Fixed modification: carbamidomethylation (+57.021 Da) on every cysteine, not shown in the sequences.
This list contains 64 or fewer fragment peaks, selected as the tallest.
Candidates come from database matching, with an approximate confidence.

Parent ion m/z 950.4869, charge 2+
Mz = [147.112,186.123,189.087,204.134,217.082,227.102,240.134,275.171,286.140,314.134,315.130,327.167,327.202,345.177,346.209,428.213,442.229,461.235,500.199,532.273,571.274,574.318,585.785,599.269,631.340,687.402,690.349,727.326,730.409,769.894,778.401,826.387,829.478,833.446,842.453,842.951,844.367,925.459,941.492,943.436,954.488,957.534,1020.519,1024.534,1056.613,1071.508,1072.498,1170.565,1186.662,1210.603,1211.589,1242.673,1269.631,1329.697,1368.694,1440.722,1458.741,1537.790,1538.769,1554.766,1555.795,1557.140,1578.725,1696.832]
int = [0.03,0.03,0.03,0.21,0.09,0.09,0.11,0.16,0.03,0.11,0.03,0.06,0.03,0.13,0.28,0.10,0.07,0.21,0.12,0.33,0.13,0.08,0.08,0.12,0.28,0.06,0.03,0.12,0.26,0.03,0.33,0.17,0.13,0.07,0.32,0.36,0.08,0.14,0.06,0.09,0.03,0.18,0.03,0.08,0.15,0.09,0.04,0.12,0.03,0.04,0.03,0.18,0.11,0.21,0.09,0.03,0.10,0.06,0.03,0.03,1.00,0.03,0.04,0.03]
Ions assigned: y1 147.112, y2 204.134, y3 275.171, y4 346.209, y5 461.235, y6 532.273, y7 631.340, y8 730.409, y9 829.478, y10 957.534, y11 1056.613, y13 1242.673, y14 1329.697, y15 1458.741, y16 1555.795, y16^2 778.401, y17^2 842.453, b2 217.082, b3 345.177, b4 442.229, b5 571.274, b8 844.367, b9 943.436, b11 1170.565, b11^2 585.785, b12 1269.631, b13 1368.694, b15 1554.766, b17 1696.832, y2-18 186.123, y15-18 1440.722, y16-18 1537.790, y16-17 1538.769, y16-17^2 769.894, y17-18^2 833.446, b3-18 327.167, a2 189.087, internal PE 227.102, internal GEV 286.140, internal PES 314.134, internal DAAG 315.130, internal VQV 327.202, internal PESGE 500.199, internal PESGEV 599.269, y17^2 13C 842.951
Match: SEKPESGEVQVVVADAAGK [near certain, 99%]
Modifications: none
Chemical formula: C80H134N22O31
Mass error: +0.4 ppm
Explained intensity: 84%
Source protein: Protein translocase subunit SecD (secD, Q6MKZ2)
Protein positions: 90-108
Measured neutral mass: 1898.959 Da
Residues whose order the peaks leave open: S1-E2, G7-E8

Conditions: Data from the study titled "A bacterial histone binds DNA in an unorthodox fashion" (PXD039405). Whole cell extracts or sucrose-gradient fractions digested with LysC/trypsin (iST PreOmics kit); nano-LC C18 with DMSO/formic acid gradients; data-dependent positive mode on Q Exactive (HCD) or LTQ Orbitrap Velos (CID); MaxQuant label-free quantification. Digested with trypsin. Fragmentation by HCD.